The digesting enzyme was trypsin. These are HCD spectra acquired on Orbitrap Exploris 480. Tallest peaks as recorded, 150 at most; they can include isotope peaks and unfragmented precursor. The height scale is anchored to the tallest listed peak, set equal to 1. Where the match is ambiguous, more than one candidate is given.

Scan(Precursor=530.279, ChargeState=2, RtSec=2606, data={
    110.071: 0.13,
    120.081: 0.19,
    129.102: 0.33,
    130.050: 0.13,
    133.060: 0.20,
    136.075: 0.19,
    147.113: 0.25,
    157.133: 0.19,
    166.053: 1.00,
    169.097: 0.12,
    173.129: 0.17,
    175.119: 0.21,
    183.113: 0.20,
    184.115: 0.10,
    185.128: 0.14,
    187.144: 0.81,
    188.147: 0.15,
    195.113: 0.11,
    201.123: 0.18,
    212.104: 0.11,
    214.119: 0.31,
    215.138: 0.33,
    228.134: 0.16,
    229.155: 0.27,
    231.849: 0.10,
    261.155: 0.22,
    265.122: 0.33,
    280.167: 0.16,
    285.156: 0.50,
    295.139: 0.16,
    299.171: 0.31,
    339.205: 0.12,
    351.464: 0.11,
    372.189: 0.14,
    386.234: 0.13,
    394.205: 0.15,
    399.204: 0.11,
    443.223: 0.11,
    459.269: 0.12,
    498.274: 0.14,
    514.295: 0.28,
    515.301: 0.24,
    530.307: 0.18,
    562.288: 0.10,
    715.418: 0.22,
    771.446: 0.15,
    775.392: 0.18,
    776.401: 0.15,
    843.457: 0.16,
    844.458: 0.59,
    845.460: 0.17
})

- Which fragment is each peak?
  - y1, 166.053
- y2-CH4SO, 201.123
- b2, 214.119
- y2, 265.122
- b3, 285.156
- b5, 498.274
- y5, 562.288
- y7, 775.392
- y7 13C, 776.401

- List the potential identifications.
  VNAVNPTVVM(+15.99), probability 0.99

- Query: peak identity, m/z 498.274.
  The peak at m/z 498.274 comes from b5, that is, the first 5 residues (VNAVN), charge 1+.